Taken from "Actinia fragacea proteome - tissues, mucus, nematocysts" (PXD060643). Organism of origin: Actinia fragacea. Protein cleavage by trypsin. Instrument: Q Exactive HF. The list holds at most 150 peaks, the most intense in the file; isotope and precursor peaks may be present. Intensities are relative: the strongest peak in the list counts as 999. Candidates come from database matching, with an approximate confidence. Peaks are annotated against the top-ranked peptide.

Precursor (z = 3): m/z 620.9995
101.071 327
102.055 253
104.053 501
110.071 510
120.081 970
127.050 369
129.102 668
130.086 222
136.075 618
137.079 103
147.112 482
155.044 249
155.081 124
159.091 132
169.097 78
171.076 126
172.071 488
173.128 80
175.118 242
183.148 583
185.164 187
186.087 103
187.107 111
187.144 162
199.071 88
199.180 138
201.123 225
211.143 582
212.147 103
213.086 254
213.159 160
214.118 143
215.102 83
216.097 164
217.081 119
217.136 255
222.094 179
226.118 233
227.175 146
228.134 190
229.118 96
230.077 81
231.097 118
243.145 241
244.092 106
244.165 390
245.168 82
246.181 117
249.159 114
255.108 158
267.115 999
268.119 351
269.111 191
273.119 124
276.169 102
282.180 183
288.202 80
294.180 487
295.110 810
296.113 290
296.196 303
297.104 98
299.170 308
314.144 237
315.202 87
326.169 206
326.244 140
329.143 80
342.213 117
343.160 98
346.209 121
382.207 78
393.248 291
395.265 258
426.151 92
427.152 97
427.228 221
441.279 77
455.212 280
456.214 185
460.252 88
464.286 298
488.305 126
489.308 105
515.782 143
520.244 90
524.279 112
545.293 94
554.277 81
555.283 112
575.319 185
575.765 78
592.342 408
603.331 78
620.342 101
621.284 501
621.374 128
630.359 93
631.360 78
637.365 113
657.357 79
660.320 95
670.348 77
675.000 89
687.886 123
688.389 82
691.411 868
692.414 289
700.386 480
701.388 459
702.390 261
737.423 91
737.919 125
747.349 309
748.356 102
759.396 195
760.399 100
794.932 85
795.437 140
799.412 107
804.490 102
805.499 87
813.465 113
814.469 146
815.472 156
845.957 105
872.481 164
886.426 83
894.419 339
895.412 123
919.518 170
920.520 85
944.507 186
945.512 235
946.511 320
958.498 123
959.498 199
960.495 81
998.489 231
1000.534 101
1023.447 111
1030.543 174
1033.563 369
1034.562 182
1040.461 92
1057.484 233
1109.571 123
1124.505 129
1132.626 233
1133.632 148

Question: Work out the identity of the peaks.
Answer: 101.071 is Q immonium | 120.081 is F immonium | 129.102 is y1-18 | 130.086 is y1-17 | 147.112 is y1 | 155.044 is b2-17 | 172.071 is b2 | 255.108 is b3-18 | 273.119 is b3 | 276.169 is y2-18 | 294.180 is y2 | 299.170 is int(VQA) | 329.143 is int(DVN) | 342.213 is int(VNK) | 343.160 is int(NDI) | 346.209 is y6^2+ | 393.248 is y3 | 441.279 is int(VNKV) | 464.286 is y4 | 520.244 is b10-18^2+ | 575.319 is y5-17 | 592.342 is y5 | 687.886 is y12^2+ | 688.389 is y12^2+ isotope | 691.411 is y6 | 692.414 is y6 isotope | 737.423 is y13^2+ | 737.919 is y13^2+ isotope | 794.932 is y14^2+ | 795.437 is y14^2+ isotope | 804.490 is y7 | 805.499 is y7 isotope | 919.518 is y8 | 920.520 is y8 isotope | 1033.563 is y9 | 1034.562 is y9 isotope | 1040.461 is b10-17 | 1057.484 is b10 | 1132.626 is y10 | 1133.632 is y10 isotope

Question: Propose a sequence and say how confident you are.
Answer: GNTDVNKVNDIVQAVFK [very high, 99%]
Likely also present: ANQLPLVTEFSDETAPK [z=3] - 186.087 is b2 | 244.165 is y2 | 314.144 is b3 | 315.202 is y3 | 427.228 is b4 | 524.279 is b5 | 545.293 is y5 | 637.365 is b6 | 660.320 is y6 | 747.349 is y7 | 894.419 is y8 | 1124.505 is y10